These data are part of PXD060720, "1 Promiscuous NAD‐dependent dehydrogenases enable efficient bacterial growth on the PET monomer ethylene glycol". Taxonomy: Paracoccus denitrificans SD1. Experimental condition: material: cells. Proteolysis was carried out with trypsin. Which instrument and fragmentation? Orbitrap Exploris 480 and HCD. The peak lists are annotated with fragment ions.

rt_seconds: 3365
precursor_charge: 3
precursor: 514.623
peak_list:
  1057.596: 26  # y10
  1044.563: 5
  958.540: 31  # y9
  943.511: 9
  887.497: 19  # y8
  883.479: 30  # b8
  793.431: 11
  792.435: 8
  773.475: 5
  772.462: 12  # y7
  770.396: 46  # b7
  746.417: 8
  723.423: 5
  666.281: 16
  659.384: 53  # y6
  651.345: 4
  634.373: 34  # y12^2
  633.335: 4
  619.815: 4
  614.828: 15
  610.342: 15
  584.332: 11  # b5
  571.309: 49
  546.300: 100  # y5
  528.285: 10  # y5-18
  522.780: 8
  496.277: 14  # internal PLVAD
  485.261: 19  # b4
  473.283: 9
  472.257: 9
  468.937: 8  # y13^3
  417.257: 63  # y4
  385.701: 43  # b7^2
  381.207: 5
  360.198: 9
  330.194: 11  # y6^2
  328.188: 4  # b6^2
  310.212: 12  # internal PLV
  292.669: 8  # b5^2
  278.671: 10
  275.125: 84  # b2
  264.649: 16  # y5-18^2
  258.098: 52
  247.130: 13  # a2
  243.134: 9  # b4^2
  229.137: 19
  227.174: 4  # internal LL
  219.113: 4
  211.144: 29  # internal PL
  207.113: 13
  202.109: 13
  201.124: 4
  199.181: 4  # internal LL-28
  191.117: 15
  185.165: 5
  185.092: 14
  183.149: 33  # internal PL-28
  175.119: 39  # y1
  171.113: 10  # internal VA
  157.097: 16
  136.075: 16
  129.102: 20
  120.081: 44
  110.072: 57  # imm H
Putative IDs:
1. HHPLVADLLEGGKR, probability 99%
Modified residues: none; Explained intensity: 66%; Bond coverage: 10 of 13; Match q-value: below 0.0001; Protein match: Electron transfer flavoprotein-ubiquinone oxidoreductase (Pden_0425, A1AZ45); Position in protein: 281-294; Order not fixed by the main ion series: P3-L4, G11-K13